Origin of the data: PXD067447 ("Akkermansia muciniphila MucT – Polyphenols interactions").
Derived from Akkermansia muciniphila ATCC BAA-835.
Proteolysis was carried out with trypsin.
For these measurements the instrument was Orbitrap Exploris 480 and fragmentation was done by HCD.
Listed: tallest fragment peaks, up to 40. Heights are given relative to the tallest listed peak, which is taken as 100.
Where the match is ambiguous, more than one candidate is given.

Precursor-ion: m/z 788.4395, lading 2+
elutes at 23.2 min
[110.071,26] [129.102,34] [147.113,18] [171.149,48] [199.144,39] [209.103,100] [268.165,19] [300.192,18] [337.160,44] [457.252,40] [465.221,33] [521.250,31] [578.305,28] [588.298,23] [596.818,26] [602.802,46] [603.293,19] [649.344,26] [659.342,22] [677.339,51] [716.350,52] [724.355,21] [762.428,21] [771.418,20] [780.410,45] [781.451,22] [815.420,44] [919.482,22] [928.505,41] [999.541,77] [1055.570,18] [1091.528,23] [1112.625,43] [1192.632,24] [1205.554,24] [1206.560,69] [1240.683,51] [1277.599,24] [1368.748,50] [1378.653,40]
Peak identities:
  110.071 Imm-H
  129.102 y1-18
  147.113 y1
  268.165 b3-18
Plausible peptides:
#1 ITAVHEAGHAICLLK	0.60
Observed mass: 1574.864 Da